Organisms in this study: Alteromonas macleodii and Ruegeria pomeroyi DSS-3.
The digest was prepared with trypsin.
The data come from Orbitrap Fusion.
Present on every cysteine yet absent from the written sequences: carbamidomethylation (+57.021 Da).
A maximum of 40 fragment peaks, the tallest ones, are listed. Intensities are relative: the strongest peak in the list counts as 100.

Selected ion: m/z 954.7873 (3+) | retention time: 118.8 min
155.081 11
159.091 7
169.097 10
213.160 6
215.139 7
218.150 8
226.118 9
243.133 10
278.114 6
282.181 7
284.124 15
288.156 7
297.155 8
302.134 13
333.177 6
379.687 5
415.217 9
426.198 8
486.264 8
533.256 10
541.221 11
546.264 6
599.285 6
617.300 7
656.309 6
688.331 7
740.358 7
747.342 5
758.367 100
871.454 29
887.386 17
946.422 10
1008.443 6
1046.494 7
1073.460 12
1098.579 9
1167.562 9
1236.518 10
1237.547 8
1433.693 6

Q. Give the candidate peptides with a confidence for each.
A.
1) ATELMAAEEPALMAGDYNIIPQAEDAK, 0.99

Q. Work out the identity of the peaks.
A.
y7 758.367
y8 871.454
b3-H2O 284.124
b3 302.134
b2-H2O 155.081
internal-PQAED 541.221
internal-EL 243.133
y5 533.256
internal-PA 169.097
b9 946.422
b4 415.217
internal-PQ 226.118
y10 1098.579
internal-PQAE 426.198
internal-PQA 297.155
y2 218.150
b7 688.331
b6 617.300
internal-PAL 282.181
internal-EL-CO 215.139
y7-H2O 740.358
b6-H2O 599.285
y13 1433.693
internal-YN 278.114
b5 546.264
y3 333.177
y7^2 379.687

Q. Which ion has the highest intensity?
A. m/z 758.367 is assigned as y7, that is, the last 7 residues (PQAEDAK), charge 1+.

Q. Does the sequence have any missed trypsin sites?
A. No missed sites.

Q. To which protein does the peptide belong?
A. Exodeoxyribonuclease III (xth, Q5LQI1, Ruegeria pomeroyi), residues 143 to 169.

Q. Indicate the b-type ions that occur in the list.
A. b3, b4, b5, b6, b7 and b9.